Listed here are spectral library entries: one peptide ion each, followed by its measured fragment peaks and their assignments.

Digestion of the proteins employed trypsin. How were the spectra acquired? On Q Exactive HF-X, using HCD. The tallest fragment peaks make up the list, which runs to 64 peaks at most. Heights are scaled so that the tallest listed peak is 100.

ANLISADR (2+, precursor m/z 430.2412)
101.073 3
102.057 7
110.073 3
115.088 4
120.083 13
129.104 24
130.088 9
136.078 5
141.068 11 internal SA-H2O
147.115 16
157.136 3
158.095 7 a2
159.078 4 internal SA
169.063 17 b2-NH3
175.121 27 y1
183.115 5
185.167 62
186.090 81 b2
199.183 10 internal LI-CO
200.142 17 internal NL-CO
213.163 16
215.142 12
226.085 3
226.122 14
227.179 4 internal LI
228.137 6 internal NL
243.136 5
244.096 6
244.131 4
254.153 13
258.148 3
261.159 23
271.179 5 a3
273.123 6 y2-NH3
282.148 3 b3-NH3
290.150 3 y2
296.203 3
299.175 26 b3
303.218 5
308.110 7
361.187 7 y3
367.239 24
374.245 3
375.240 3
389.247 3
421.191 11
421.245 4
448.221 100 y4
526.309 3
537.276 4
540.284 4
543.292 3 y5-H2O
560.323 6
561.307 64 y5
568.262 63
570.261 5
588.378 3
608.311 6
627.358 4
632.355 4
667.333 23
674.393 33 y6
741.399 10
854.485 3
Confidence: 0.99